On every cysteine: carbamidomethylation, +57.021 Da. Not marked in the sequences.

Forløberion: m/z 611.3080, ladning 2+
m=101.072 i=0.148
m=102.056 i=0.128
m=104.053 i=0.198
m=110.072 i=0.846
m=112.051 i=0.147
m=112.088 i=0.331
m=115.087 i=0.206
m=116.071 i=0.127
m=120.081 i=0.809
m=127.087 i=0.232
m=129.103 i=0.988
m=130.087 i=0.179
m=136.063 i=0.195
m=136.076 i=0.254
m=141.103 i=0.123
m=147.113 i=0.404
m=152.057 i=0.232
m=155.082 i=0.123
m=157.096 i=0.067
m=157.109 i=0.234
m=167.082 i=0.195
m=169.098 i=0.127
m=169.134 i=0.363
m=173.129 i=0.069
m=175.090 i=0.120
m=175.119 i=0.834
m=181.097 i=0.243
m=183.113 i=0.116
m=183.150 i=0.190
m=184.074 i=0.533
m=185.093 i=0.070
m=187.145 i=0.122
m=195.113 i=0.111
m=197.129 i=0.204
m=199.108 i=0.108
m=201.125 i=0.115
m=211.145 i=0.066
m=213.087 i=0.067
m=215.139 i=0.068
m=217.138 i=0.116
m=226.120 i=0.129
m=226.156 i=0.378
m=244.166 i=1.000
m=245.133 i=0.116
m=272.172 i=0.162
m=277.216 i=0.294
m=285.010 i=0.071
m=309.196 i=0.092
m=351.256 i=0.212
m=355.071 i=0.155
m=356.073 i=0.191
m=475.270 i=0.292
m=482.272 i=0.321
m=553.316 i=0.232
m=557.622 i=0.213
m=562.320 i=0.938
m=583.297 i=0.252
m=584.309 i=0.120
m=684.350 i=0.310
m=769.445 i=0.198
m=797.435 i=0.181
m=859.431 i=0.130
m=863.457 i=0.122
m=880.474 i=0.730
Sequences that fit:
#1 RPLDAMLT[Phospho]PK | 99%
PTMs: phosphorylation on T8
Chemical formula: C50H89N14O17PS
Error: +2.1 ppm
Share of listed intensity explained: 38%
Cleavages seen: 6 of 9
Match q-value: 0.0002
Protein: Mitotic spindle checkpoint component mad3 (NCU10043, V5IRN2)
Protein positions: 433-442
Species: Neurospora crassa
Ions assigned:
104.053: immonium M
112.088: immonium R-NH3
129.103: y1-H2O
130.087: y1-NH3
147.113: y1
226.156: y2-H2O
244.166: y2
482.272: b4
553.316: b5
562.320: precursor-H3PO4²⁺
684.350: b6
769.445: a7
797.435: b7
880.474: b8-H3PO4

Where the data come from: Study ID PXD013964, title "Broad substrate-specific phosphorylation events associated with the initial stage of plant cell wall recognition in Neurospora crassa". The sample was sourced from Neurospora crassa. The sample: strain: FGSC 2489; genotype: wild type; medium: Vogel's salts, pre-grown on 2% sucrose; treatment: cellobiose; dose: 0.5%; time: 2 minute; extract: IMAC phosphopeptide enrichment. Digestion enzyme: trypsin. Recorded on Q Exactive.